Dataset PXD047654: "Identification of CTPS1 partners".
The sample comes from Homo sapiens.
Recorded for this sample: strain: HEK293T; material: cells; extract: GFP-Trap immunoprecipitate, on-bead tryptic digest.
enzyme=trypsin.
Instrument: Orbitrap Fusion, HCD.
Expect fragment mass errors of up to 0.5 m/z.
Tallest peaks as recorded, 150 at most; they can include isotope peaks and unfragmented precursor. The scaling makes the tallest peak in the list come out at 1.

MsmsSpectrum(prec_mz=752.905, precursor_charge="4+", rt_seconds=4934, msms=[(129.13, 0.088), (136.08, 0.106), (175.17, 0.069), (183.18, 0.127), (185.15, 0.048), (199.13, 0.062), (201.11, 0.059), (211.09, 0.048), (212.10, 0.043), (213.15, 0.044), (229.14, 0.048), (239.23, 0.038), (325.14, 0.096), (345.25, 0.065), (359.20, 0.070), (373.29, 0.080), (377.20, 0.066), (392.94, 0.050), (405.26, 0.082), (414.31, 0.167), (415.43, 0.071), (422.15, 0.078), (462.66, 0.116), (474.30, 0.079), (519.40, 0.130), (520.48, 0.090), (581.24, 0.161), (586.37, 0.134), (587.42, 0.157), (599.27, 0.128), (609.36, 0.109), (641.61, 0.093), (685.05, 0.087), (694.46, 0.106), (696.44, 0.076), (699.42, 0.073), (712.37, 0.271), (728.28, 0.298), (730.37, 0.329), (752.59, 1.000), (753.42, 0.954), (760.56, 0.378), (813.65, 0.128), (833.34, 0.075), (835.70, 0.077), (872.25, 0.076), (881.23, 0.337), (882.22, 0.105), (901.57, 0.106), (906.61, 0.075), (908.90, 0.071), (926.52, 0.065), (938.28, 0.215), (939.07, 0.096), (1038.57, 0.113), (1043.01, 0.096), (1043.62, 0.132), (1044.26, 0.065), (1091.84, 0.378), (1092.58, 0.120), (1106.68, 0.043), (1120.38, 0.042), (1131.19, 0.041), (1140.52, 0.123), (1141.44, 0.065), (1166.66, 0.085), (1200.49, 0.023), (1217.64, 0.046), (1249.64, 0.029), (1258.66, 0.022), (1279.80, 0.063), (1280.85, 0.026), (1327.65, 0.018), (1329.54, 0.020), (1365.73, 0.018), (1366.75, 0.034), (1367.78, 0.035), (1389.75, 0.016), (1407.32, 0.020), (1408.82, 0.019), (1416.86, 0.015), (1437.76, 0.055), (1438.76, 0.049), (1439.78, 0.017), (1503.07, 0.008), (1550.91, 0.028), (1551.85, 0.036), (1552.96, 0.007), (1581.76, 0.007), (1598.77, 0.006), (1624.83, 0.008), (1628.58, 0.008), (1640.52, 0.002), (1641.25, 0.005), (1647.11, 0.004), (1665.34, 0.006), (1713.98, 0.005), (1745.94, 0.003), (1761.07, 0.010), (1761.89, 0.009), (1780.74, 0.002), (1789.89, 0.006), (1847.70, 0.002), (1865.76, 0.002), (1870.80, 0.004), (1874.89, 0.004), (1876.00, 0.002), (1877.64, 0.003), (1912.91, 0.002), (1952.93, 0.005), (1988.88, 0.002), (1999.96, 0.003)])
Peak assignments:
y1	175.17
y3	373.29
y4	474.30
y5	587.42
y8	901.57
y9	1038.57
y10	1166.66
y11	1279.80
y12	1366.75
y13	1437.76
y14	1550.91
y16	1761.07
y16++	881.23
y17++	938.28
y19++	1043.01
y20++	1091.84
y20+++	728.28
y21++	1140.52
y21+++	760.56
b2	239.23
b6	599.27
b7	730.37
b8++	414.31
b9++	462.66
y16-H2O++	872.25
y21-H2O++	1131.19
b6-H2O	581.24
b7-H2O	712.37
b13-H2O	1327.65
b16-H2O	1624.83
b27-H2O++	1408.82
a2	211.09
y11 isotope	1280.85
y13 isotope	1438.76
y16 isotope	1761.89
Ranking:
  THSTATMPPPINPILASLQHNSILTPTR 0.99
Mods: none | Formula: C132H218N38O40S | Share of listed intensity explained: 43% | Source protein: Ubiquitin-associated protein 1 (UBAP1, Q9NZ09) | Precursor neutral mass: 3007.591 Da | Order taken from the database: T1-H2, S3-T6, P10-I11, P13-I14, N21-I23, P26-T27